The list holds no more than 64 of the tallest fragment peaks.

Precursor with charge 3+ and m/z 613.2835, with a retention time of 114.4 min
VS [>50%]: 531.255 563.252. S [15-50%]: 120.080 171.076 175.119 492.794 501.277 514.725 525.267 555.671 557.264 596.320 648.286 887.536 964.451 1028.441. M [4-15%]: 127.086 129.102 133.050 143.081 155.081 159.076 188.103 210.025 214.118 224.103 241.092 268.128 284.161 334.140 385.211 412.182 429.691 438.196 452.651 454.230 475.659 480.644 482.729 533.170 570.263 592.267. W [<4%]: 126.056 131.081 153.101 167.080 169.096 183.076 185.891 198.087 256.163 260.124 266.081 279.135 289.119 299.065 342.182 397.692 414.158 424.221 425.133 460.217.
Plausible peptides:
1. TGTP[+15.9949]GLP[+15.9949]GPP[+15.9949]GPM[+15.9949]GPP[+15.9949]GDR 0.60
2. TGTP[+15.9949]GLP[+15.9949]GPP[+15.9949]GP[+15.9949]MGPP[+15.9949]GDR 0.10
Measured neutral mass: 1836.829 Da
Fragment matches, taking the likeliest candidate: 563.252 is y11++; 531.255 is y11-CH4SO++; 964.451 is y10-CH4SO; 648.286 is y13++; 1028.441 is y10; 525.267 is b6-H2O; 175.119 is y1; 514.725 is y10++; 557.264 is y5; 429.691 is y8++; 159.076 is b2; 284.161 is int P[+15.9949]GL; 454.230 is int P[+15.9949]GLP[+15.9949]G; 268.128 is int P[+15.9949]GP; 482.729 is y10-CH4SO++; 438.196 is int P[+15.9949]GPP[+15.9949]G; 412.182 is b5-H2O; 460.217 is y4; 260.124 is b3; 279.135 is y5++; 397.692 is y8-CH4SO++; 131.081 is a2

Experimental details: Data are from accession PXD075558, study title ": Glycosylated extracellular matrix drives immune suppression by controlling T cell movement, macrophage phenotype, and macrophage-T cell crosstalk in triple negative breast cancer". The sample under study is from Homo sapiens. Protein digestion was performed with trypsin. Recorded on Q Exactive.